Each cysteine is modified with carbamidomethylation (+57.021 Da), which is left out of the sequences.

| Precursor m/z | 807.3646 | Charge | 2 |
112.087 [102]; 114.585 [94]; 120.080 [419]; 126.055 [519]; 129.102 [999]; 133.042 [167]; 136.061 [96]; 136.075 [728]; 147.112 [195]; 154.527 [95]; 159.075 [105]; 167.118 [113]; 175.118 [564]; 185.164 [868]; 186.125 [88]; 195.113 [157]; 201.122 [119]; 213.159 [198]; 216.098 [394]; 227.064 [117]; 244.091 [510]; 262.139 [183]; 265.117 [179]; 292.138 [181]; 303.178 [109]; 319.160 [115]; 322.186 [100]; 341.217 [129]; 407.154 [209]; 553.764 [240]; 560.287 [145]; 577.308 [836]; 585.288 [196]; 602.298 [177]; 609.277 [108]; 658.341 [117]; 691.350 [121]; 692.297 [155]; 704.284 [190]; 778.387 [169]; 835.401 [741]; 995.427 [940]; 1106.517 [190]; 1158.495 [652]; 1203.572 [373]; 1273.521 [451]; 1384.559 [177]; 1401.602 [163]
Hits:
* LVQDYCGSNPGTFR	90%
PTMs: only the fixed ones
Precursor mass error: -9.8 ppm
Protein match: von Willebrand factor (VWF, P04275)
Position in protein: 893-906
Neutral mass: 1612.715 Da
Residues whose order the peaks leave open: L1-V2, P10-T12
Matched peaks:
immonium R-NH3: 112.087
immonium F: 120.080
immonium C(cam): 133.042
immonium Y: 136.075
internal GT: 159.075
y1+: 175.118
a2+: 185.164
b2+: 213.159
internal QD-CO: 216.098
internal QD: 244.091
y2+: 322.186
b3+: 341.217
internal QDY: 407.154
y5+: 577.308
y6+: 691.350
y7+: 778.387
y8+: 835.401
y9+: 995.427
y10+: 1158.495
y11+: 1273.521
y12-NH3+: 1384.559

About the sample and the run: This sample is of Homo sapiens origin. Conditions of this sample: clinical group: rheumatoid arthritis; material: CD14+ monocytes; treatment: tocilizumab; time: 4 months; method: LC-MS/MS Q Exactive. Frag. method: HCD.